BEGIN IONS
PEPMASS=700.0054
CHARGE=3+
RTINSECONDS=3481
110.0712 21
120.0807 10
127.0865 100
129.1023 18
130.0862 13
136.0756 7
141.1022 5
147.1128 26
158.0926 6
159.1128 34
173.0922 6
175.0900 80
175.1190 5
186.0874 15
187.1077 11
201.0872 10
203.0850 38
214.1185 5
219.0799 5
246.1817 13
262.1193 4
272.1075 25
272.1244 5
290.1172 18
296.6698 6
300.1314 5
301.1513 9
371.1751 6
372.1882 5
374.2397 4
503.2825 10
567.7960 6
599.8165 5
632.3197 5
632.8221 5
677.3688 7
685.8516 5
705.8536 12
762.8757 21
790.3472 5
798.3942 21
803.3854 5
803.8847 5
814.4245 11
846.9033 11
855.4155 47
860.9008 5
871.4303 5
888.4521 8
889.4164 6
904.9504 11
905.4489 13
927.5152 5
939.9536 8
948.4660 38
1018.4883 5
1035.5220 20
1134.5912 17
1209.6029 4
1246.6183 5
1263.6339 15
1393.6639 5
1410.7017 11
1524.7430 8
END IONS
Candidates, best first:
1. AMSVNANFEVFNRDEQVK: almost certain
Modified residues: none; Calculated monoisotopic mass: 2096.9949 Da; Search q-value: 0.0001
Ions assigned: 120.0807 = imm(F) | 129.1023 = y1-18 | 130.0862 = y1-17 | 147.1128 = y1 | 158.0926 = internal NA-28 | 159.1128 = internal SV-28 | 175.0900 = a2 | 186.0874 = internal NA | 187.1077 = internal SV | 203.0850 = b2 | 214.1185 = internal VN | 219.0799 = internal MS | 246.1817 = y2 | 262.1193 = a3 | 272.1075 = b3-18 | 290.1172 = b3 | 300.1314 = internal NAN | 301.1513 = internal SVN | 371.1751 = b4-18 | 372.1882 = internal SVNA | 374.2397 = y3 | 503.2825 = y4 | 567.7960 = y9^2 | 632.3197 = y10^2 | 632.8221 = y10^2 M+1 | 705.8536 = y11^2 | 762.8757 = y12^2 | 798.3942 = y13^2 | 846.9033 = y14-17^2 | 855.4155 = y14^2 | 871.4303 = y7-17 | 888.4521 = y7 | 904.9504 = y15^2 | 905.4489 = y15^2 M+1 | 939.9536 = y16-17^2 | 948.4660 = y16^2 | 1018.4883 = y8-17 | 1035.5220 = y8 | 1134.5912 = y9 | 1263.6339 = y10 | 1393.6639 = y11-17 | 1410.7017 = y11 | 1524.7430 = y12

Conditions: The sample comes from Dehalobacter restrictus. Proteolysis: trypsin. Peptides were fragmented with HCD and the spectra were recorded on Orbitrap Exploris 480.